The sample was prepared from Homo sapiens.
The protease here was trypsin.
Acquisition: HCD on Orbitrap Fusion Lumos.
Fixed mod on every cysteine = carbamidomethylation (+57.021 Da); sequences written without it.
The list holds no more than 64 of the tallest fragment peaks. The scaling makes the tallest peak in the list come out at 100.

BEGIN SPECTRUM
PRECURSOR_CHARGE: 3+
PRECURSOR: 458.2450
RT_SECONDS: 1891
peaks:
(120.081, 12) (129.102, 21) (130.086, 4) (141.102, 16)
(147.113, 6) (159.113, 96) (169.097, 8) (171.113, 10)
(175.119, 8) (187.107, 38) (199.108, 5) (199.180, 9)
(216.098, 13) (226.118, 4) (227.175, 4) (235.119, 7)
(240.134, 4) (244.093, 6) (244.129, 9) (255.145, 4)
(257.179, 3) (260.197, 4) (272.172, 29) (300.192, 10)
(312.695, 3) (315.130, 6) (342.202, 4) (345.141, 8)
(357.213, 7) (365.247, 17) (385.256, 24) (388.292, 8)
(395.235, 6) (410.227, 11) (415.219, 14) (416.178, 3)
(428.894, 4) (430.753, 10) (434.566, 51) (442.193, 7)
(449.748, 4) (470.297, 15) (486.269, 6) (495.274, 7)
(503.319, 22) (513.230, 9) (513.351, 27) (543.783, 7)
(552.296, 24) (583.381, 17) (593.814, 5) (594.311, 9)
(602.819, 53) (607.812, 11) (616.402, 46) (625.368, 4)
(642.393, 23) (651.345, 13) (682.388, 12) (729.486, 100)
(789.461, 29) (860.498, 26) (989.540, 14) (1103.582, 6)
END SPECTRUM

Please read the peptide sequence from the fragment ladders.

The precursor has m/z 458.2450 and charge 3+, which gives a neutral mass of 1371.713 Da.

y fragments, read from the C-terminus, starting with one water and one proton (19.018):
y1 175.119: +156.101 = R
y2 272.172: +97.053 = P
y3 385.256: +113.084 = L/I
y4 513.351: +128.095 = K
y5 642.393: +129.042 = E
y6 789.461: +147.068 = F
y7 860.498: +71.037 = A
y8 989.540: +129.042 = E
y9 1103.582: +114.042 = N
Beyond the last y ion, up to the whole peptide (MH+): 269.14 = a gap, not read here

b series (read from the N-terminus; start 1.007, a proton):
b2 169.097: +168.090 = possibly A + P
b(n) 513.230: +344.133 = a gap, not read here

Between the cleavages of b 169.097 and y 1103.582, by the precursor mass: 101.05 = T

From these steps alone: <gap 168.090>TNEAFEKLPR. Any L could be I.

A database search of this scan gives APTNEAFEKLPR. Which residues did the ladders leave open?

The gap of 168.090 is AP, calculated 168.090.
Whole peptide: calculated 1371.715 Da, measured 1371.713.

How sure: 0.99
Peak assignments: y10^2 = 602.819, y11^3 = 434.566, y6 = 789.461, y2 = 272.172, y4 = 513.351, y7 = 860.498, y9^2 = 552.296, y3 = 385.256, y5 = 642.393, a2 = 141.102, y8 = 989.540, y11^2 = 651.345, imm(F) = 120.081, y7^2 = 430.753, b5 = 513.230, y10-NH3^2 = 594.311, internal TNE = 345.141, y1 = 175.119, b2 = 169.097, y8^2 = 495.274, y9-NH3^2 = 543.783, internal PTNE = 442.193, internal NEA = 315.130, y8-H2O^2 = 486.269, y6^2 = 395.235, y9 = 1103.582, y10-H2O^2 = 593.814, y5-NH3 = 625.368, y2-NH3 = 255.145, internal TNEA = 416.178, y5-H2O^2 = 312.695, y4^2 = 257.179